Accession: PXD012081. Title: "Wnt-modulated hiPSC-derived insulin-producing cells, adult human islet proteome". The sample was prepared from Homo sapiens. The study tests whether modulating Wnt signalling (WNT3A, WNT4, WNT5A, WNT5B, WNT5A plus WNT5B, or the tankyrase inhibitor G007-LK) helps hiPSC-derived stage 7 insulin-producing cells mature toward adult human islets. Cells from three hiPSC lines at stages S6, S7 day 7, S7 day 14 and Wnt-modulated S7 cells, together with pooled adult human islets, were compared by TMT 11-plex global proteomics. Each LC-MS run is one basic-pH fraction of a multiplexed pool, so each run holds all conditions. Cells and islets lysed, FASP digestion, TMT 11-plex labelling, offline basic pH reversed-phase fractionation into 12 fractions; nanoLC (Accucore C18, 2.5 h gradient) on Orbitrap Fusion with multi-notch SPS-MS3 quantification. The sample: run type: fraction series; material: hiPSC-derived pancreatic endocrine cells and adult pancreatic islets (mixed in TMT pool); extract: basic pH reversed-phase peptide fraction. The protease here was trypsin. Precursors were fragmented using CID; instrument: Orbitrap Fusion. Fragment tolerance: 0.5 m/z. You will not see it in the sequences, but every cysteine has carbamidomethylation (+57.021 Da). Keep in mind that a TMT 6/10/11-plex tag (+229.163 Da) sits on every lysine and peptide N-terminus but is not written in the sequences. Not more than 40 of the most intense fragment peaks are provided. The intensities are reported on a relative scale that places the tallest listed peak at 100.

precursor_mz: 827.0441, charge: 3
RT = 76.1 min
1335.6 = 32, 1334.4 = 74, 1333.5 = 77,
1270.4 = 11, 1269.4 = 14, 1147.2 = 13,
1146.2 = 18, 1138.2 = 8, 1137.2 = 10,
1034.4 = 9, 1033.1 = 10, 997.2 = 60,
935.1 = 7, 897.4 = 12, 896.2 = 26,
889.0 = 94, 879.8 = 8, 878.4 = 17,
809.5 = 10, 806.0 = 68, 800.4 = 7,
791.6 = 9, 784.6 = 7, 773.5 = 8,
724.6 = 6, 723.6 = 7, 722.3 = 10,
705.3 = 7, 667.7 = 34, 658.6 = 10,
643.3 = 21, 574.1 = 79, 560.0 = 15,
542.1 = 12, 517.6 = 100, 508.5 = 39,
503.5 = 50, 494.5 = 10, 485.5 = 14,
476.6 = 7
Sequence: EM[+15.9949]TDSSHIPVSDMVM[+15.9949]YGYR
Match probability: 60%
Not ruled out: EM[+15.9949]TDSSHIPVSDM[+15.9949]VMYGYR (prob. 30%)
Peak assignments (top candidate):
ion	m/z
b7++	517.6
b8++	574.1
y11++	667.7
y5+	705.3
b4+	722.3
y12++	723.6
b6+	896.2
y7+	935.1
y9+	1137.2
y9+ M+1	1138.2
b8+	1146.2
b8+ M+1	1147.2
y11+	1333.5
y11+ M+1	1334.4